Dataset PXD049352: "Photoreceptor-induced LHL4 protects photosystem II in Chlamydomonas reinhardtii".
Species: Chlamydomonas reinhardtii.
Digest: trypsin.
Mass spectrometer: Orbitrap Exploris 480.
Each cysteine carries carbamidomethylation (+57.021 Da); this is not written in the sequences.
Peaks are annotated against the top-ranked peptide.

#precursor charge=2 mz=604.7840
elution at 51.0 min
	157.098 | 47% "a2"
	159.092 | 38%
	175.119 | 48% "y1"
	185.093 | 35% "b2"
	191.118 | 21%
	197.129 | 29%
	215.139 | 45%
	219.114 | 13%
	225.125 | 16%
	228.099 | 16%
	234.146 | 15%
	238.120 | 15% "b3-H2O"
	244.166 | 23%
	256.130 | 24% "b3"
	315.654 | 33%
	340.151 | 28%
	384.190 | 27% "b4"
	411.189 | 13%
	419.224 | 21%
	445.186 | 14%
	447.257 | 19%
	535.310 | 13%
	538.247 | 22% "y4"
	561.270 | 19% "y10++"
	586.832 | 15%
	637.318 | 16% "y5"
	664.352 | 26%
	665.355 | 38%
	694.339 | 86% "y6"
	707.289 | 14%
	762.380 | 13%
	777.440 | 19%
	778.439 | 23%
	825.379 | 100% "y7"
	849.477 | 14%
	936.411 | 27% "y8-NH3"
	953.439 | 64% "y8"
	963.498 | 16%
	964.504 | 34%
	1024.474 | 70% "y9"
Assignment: SPAQMGVTMMR
Probability: 0.99
Formula: C48H85N15O15S3; Calculated monoisotopic mass: 1207.5512 Da; Precursor error: +1.9 ppm; Matched intensity: 51%; Bond coverage: 8 of 10; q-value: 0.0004; Source protein: Succinate--CoA ligase [ADP-forming] subunit alpha, mitochondrial (CHLRE_03g193850v5, A8IWJ8); Residues: 311-321; Taxon: Chlamydomonas reinhardtii; Stretches of unproven order: T8-M10
Looks chimeric with: ELDALETTVSK [z=2] - y2 234.146, y5 535.310, y6 664.352, y7 777.440, y9 963.498